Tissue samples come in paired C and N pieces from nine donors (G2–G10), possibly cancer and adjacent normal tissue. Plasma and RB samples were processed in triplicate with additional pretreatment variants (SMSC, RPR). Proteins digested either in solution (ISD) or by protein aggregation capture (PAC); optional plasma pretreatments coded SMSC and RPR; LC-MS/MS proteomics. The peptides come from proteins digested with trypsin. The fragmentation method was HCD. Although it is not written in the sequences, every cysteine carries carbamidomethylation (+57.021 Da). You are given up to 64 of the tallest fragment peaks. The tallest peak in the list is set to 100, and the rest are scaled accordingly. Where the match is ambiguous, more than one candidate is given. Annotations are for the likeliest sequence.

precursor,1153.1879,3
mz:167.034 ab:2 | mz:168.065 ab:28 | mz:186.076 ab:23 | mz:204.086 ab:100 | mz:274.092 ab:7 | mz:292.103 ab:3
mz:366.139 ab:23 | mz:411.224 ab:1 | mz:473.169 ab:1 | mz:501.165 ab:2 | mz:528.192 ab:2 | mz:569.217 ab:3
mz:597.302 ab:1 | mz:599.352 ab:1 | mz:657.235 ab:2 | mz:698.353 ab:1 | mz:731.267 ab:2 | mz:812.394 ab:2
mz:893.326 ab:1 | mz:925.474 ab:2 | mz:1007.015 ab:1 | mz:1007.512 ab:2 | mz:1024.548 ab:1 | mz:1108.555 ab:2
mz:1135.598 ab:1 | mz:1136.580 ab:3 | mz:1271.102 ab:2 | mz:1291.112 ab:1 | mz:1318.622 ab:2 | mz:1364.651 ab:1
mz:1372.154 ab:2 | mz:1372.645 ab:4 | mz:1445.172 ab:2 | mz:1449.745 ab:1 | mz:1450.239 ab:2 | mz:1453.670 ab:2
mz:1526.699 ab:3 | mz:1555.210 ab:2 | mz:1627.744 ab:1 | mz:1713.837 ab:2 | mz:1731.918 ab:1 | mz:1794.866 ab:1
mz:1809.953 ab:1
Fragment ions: y3 411.224, y4 597.302, y5 698.353, y6 812.394, y7 925.474, y8 1024.548, y8-17 1007.512, HexNAc-2H2O oxonium 168.065, HexNAc-H2O oxonium 186.076, HexNAc oxonium 204.086, HexHexNAc oxonium 366.139, Hex2HexNAc oxonium 528.192, Y1^2 1007.015, Y2^2 1108.555, Y0 1809.953
Best match: LNDTTLQVLNTWYTK with an N-glycan of about 1648 Da, composition not settled (confidence 0.90)
Measured neutral mass: 3456.542 Da